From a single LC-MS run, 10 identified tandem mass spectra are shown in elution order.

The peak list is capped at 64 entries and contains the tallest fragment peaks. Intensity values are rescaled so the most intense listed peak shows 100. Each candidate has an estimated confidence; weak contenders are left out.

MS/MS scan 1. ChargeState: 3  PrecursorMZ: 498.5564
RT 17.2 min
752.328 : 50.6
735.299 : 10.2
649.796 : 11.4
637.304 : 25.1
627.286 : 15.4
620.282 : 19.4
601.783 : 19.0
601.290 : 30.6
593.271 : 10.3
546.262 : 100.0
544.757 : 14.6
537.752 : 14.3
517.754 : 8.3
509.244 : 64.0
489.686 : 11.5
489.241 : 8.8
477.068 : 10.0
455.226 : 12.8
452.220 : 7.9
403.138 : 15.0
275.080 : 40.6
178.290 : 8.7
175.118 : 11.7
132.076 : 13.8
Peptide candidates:
#1 NC(cam)QPK(gg)DQGNYR, very high, 99%
Modified residues: carbamidomethylation on C2 and a diglycine remnant of ubiquitin on K5 | Precursor neutral mass: 1492.647 Da | Order taken from the database: N1-C2, P4-K5, N9-Y10
Annotated peaks: 175.118: y1 +R, 452.220: y3 +NY, 509.244: y4 +G, 637.304: y5 +Q, 752.328: y6 +D, 546.262: y8^2 +PK(gg), 275.080: b2 +NC(cam), 403.138: b3 +Q, 620.282: y5-NH3, 735.299: y6-NH3, 537.752: y8-NH3^2, 601.290: y9-H2O^2, 601.783: y9-NH3^2, 455.226: internal PK(gg)D

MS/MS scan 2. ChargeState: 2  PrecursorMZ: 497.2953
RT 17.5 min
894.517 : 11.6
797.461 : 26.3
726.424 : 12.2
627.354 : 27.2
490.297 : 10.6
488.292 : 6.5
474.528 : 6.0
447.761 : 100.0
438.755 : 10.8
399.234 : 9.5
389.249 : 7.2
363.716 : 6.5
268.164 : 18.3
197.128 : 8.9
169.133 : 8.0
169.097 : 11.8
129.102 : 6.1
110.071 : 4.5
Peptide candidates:
#1 VPAVHTK(gg)K, high, 95%
Modified residues: a diglycine remnant of ubiquitin on K7 | Precursor neutral mass: 992.576 Da | Order taken from the database: K7-K8
Annotated peaks: 389.249: y2 +K(gg)K, 490.297: y3 +T, 627.354: y4 +H, 726.424: y5 +V, 363.716: y5^2, 797.461: y6 +A, 399.234: y6^2, 894.517: y7 +P, 447.761: y7^2, 197.128: b2 +VP, 268.164: b3 +A, 129.102: y1-H2O, 438.755: y7-H2O^2, 169.133: a2, 488.292: parent-H2O^2, 169.097: internal PA, 110.071: immonium H

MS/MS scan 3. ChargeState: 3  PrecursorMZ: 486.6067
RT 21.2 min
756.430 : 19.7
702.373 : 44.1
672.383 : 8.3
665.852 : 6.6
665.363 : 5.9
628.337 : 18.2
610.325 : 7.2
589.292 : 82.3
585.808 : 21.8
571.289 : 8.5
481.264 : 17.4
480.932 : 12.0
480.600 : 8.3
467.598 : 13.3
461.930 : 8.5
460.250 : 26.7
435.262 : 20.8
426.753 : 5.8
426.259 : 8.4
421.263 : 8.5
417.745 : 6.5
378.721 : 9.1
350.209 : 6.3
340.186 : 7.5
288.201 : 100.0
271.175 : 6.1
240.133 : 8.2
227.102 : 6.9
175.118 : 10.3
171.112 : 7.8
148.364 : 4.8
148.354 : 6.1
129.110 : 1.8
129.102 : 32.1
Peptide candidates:
#1 KK(gg)QEKIEGDLR, high, 85%
#2 KKQEK(gg)IEGDLR, very low, 10%
Modified residues: a diglycine remnant of ubiquitin on K2 | Precursor neutral mass: 1456.798 Da | Order taken from the database: K2-E4, G8-D9
Annotated peaks for the first candidate: 175.118: y1 +R, 288.201: y2 +L, 460.250: y4 +GD, 589.292: y5 +E, 702.373: y6 +I, 665.363: y10^2, 628.337: b4, 756.430: b5 +K, 378.721: b5^2, 435.262: b6^2 +I, 585.808: b9^2 +EGD, 271.175: y2-NH3, 610.325: b4-H2O, 426.259: b6-H2O^2, 426.753: b6-NH3^2, 480.600: parent-H2O^3, 480.932: parent-NH3^3, 481.264: parent-NH3^3+i

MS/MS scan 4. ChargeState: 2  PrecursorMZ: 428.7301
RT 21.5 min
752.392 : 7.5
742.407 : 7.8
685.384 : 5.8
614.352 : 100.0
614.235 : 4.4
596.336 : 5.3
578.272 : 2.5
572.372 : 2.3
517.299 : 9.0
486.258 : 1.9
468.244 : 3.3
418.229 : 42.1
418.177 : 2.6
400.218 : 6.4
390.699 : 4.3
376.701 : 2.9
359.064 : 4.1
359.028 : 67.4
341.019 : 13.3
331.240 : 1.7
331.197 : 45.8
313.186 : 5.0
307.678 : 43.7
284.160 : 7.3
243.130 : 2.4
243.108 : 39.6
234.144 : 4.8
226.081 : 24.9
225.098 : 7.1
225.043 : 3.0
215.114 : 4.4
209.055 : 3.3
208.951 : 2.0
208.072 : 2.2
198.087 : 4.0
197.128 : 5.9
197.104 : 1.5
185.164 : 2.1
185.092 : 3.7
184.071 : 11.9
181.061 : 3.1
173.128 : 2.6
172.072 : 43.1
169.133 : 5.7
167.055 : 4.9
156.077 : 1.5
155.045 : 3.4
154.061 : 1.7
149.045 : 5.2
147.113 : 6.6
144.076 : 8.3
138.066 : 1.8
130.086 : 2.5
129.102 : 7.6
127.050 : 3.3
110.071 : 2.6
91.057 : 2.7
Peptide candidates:
#1 NGAPVSPSK, very high, 99%
Modified residues: none | Precursor neutral mass: 855.446 Da | Order taken from the database: none
Annotated peaks: 147.113: y1 +K, 234.144: y2 +S, 331.197: y3 +P, 418.229: y4 +S, 517.299: y5 +V, 614.352: y6 +P, 307.678: y6^2, 685.384: y7 +A, 742.407: y8 +G, 172.072: b2 +NG, 243.108: b3 +A, 129.102: y1-H2O, 130.086: y1-NH3, 313.186: y3-H2O, 400.218: y4-H2O, 596.336: y6-H2O, 154.061: b2-H2O, 155.045: b2-NH3, 225.098: b3-H2O, 226.081: b3-NH3, 144.076: a2, 215.114: a3, 169.133: internal PV-CO, 185.092: internal SP, 197.128: internal PV, 284.160: internal PVS, 468.244: internal PVSPS

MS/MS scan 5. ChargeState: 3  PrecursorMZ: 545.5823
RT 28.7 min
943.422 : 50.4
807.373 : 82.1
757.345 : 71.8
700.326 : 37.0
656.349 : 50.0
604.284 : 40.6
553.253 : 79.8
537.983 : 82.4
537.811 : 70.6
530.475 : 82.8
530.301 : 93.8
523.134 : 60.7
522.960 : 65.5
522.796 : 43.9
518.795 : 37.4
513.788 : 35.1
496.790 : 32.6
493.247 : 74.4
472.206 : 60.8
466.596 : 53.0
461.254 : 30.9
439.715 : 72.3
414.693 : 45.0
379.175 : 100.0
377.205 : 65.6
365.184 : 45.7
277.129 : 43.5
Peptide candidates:
#1 RHSGDFGADAQGAMSK, high, 90%
Modified residues: none | Precursor neutral mass: 1633.725 Da | Order taken from the database: R1-D5, A10-Q11, G12-A13, M14-K16
Annotated peaks: 365.184: y3 +MSK, 493.247: y5 +GA, 807.373: y8 +DAQ, 439.715: y9^2 +A, 553.253: b5, 277.129: b5^2, 700.326: b6 +F, 757.345: b7 +G, 379.175: b7^2, 414.693: b8^2 +A, 943.422: b9 +D, 472.206: b9^2, 604.284: y6-NH3

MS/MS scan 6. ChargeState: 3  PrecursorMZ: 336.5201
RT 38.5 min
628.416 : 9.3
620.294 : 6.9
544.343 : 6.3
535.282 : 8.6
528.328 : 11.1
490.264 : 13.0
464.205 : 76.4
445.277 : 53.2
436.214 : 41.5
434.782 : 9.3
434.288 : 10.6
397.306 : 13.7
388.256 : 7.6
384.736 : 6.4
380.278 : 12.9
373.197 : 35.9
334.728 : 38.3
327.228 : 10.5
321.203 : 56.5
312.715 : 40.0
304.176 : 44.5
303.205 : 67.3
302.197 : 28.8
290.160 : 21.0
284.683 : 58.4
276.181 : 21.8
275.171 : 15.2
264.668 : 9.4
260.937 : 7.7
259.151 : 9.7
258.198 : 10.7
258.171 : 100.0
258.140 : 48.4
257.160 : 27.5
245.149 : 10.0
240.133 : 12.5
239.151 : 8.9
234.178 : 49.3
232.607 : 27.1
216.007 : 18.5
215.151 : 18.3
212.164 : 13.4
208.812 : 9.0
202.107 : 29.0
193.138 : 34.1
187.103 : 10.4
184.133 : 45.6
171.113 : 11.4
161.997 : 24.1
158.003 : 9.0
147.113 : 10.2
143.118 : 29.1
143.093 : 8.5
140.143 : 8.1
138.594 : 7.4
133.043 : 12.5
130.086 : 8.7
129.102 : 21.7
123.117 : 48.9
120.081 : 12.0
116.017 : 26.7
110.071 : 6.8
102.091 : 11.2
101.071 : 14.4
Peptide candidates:
#1 RFC(cam)VGLQK, very high, 99%
Modified residues: carbamidomethylation on C3 | Precursor neutral mass: 1006.538 Da | Order taken from the database: R1-F2
Annotated peaks: 147.113: y1 +K, 275.171: y2 +Q, 388.256: y3 +L, 445.277: y4 +G, 544.343: y5 +V, 304.176: b2 +RF, 464.205: b3 +C(cam), 232.607: b3^2, 620.294: b5 +VG, 129.102: y1-H2O, 130.086: y1-NH3, 257.160: y2-H2O, 258.140: y2-NH3, 276.181: a2, 436.214: a3, 101.071: immonium Q, 120.081: immonium F, 133.043: immonium C(cam)

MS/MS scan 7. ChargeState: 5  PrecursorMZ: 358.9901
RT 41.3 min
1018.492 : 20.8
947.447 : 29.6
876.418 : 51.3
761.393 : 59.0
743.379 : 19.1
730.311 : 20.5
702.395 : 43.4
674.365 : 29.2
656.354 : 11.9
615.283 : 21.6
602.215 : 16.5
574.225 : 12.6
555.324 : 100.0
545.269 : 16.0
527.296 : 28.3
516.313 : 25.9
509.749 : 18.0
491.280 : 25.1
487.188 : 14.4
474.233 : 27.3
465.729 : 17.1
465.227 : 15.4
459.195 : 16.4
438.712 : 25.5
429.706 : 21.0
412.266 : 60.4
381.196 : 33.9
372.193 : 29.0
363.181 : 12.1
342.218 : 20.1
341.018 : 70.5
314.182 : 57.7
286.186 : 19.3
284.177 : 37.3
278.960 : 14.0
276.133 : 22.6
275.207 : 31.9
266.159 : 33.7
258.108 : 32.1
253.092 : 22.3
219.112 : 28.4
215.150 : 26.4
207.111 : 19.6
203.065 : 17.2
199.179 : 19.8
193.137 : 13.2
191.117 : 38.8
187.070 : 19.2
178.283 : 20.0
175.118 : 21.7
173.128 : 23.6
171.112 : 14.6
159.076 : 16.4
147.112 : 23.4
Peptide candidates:
#1 K(gg)AIGAFAAADSFDHKK, very high, 99%
Modified residues: a diglycine remnant of ubiquitin on K1 | Precursor neutral mass: 1789.914 Da | Order taken from the database: K1-A2, I3-A5
Annotated peaks: 147.112: y1 +K, 275.207: y2 +K, 412.266: y3 +H, 527.296: y4 +D, 674.365: y5 +F, 761.393: y6 +S, 381.196: y6^2, 876.418: y7 +D, 438.712: y7^2, 947.447: y8 +A, 474.233: y8^2, 1018.492: y9 +A, 509.749: y9^2, 545.269: y10^2 +A, 314.182: b2 +K(gg)A, 555.324: b5 +IGA, 702.395: b6 +F, 656.354: y5-H2O, 743.379: y6-H2O, 372.193: y6-H2O^2, 429.706: y7-H2O^2, 465.227: y8-H2O^2, 215.150: a1, 286.186: a2, 159.076: internal AD-CO, 171.112: internal IG, 187.070: internal AD, 191.117: internal AF-CO, 203.065: internal DS, 219.112: internal AF, 253.092: internal DH, 258.108: internal AAD, 266.159: internal HK, 276.133: internal GAF, 465.729: y8-H2O^2+i

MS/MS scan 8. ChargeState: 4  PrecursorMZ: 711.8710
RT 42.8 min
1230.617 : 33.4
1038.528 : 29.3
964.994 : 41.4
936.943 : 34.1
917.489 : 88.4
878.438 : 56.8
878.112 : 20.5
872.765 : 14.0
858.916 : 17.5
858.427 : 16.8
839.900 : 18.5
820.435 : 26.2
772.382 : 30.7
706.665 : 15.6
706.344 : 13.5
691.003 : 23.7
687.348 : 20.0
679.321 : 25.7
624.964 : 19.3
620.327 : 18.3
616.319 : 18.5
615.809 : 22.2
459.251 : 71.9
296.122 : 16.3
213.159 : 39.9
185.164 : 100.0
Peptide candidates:
#1 VIAENK(gg)FGLSKPSEPSEPTVTKEDK, high, 90%
Modified residues: a diglycine remnant of ubiquitin on K6 | Precursor neutral mass: 2843.455 Da | Order taken from the database: V1-I2, A3-K6, G8-K11, P12-E14, P15-E17, T19-V20, T21-K25
Annotated peaks: 620.327: y5, 820.435: y7 +TV, 917.489: y8 +P, 459.251: y8^2, 1230.617: y11 +PSE, 615.809: y11^2, 772.382: y14^2 +PSE, 964.994: y18^2, 1038.528: y19^2 +F, 878.112: y23^3, 213.159: b2 +VI, 185.164: a2

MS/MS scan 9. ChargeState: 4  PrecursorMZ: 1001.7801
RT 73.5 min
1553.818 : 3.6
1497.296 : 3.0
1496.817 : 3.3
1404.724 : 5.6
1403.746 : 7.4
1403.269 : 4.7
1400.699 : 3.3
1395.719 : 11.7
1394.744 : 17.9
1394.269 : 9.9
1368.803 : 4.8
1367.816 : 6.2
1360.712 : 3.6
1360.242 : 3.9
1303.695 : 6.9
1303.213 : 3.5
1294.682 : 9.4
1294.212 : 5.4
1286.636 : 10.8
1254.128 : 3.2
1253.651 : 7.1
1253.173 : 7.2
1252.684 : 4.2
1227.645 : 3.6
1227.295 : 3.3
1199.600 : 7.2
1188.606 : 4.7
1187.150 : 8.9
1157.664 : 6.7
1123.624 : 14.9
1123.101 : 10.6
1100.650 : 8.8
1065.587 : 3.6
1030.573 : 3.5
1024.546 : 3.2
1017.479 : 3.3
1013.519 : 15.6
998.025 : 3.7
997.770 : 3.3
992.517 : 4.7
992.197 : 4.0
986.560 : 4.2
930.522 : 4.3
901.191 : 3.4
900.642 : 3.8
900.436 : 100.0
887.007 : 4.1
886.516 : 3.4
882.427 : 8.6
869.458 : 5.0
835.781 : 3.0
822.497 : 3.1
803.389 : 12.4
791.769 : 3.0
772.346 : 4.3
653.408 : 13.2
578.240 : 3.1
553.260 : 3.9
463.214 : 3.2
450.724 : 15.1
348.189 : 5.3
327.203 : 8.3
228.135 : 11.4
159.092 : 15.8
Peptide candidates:
#1 LNVLGRPGPPVGPIKFESISADQMTLSWLPPKDDGGSK, very high, 99%
Modified residues: none | Precursor neutral mass: 4003.091 Da | Order taken from the database: L1-N2, L4-R6, P7-V11, P13-I14, K15-E17, S18-I19, S20-A21, P31-K32, G35-K38
Annotated peaks: 348.189: y4, 463.214: y5 +D, 578.240: y6 +D, 803.389: y8 +PK, 900.436: y9 +P, 450.724: y9^2, 1013.519: y10 +L, 1199.600: y11 +W, 1286.636: y12 +S, 228.135: b2 +LN, 327.203: b3 +V, 653.408: b6 +LGR, 1100.650: b11, 1157.664: b12 +G, 1367.816: b14 +PI, 886.516: b17^2 +KFE, 986.560: b19^2 +SI, 1065.587: b21^2 +SA, 1123.101: b22^2 +D, 1187.150: b23^2 +Q, 791.769: b23^3, 1252.684: b24^2 +M, 1303.213: b25^2 +T, 1403.269: b27^2 +LS, 882.427: y9-H2O, 1294.212: b25-H2O^2, 1294.682: b25-NH3^2, 1394.269: b27-H2O^2, 1394.744: b27-NH3^2, 553.260: internal PPKDD, 159.092: immonium W

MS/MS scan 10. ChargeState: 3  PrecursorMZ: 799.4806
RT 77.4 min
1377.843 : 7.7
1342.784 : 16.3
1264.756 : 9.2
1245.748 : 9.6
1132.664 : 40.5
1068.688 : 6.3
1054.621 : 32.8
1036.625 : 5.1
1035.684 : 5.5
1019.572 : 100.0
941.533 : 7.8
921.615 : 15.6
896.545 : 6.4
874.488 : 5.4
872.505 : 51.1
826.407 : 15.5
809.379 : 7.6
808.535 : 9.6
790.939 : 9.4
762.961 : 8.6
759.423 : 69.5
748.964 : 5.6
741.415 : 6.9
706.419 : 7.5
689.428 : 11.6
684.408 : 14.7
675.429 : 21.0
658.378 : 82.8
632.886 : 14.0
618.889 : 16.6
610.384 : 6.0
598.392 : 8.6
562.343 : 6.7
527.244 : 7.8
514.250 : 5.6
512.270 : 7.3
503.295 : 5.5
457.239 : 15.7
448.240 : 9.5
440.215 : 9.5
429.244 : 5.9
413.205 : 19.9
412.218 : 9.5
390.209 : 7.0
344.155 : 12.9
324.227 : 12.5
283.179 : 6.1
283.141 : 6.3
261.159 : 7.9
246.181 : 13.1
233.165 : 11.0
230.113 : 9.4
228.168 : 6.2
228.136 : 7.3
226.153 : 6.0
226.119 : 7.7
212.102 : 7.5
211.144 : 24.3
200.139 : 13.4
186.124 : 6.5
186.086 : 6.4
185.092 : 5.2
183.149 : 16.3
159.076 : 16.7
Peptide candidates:
#1 SAANLKVKELPLIFITPLSDVK, very high, 99%
Modified residues: none | Precursor neutral mass: 2395.420 Da | Order taken from the database: S1-A2, K6-V7, K8-E9, P17-L18, S19-D20, V21-K22
Annotated peaks: 246.181: y2 +VK, 448.240: y4 +SD, 658.378: y6 +PL, 759.423: y7 +T, 872.505: y8 +I, 1019.572: y9 +F, 1132.664: y10 +I, 1245.748: y11 +L, 1342.784: y12 +P, 159.076: b2 +SA, 230.113: b3 +A, 344.155: b4 +N, 457.239: b5 +L, 684.408: b7 +KV, 941.533: b9 +KE, 1054.621: b10 +L, 1264.756: b12 +PL, 632.886: b12^2, 1377.843: b13 +I, 689.428: b13^2, 762.961: b14^2 +F, 228.168: y2-H2O, 741.415: y7-H2O, 212.102: b3-H2O, 440.215: b5-NH3, 1036.625: b10-H2O, 429.244: a5, 183.149: internal LP-CO, 186.086: internal AN, 200.139: internal NL-CO, 211.144: internal LP, 228.136: internal NL, 233.165: internal IF-CO, 261.159: internal IF, 324.227: internal LPL, 413.205: internal PLSD, 512.270: internal PLSDV

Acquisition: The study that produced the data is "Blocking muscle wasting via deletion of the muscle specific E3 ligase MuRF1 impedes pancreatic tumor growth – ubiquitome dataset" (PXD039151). Organism(s): Mus musculus. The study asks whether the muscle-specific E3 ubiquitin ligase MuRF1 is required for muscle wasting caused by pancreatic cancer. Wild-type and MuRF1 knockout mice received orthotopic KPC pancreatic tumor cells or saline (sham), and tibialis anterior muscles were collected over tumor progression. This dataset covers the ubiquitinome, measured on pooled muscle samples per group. Conditions of this sample: material: tibialis anterior muscle (pooled); extract: diGly (K-ε-GG) ubiquitin remnant peptide enrichment. Protein cleavage by trypsin. The instrument in this experiment was Orbitrap Fusion Lumos; ions were fragmented by HCD.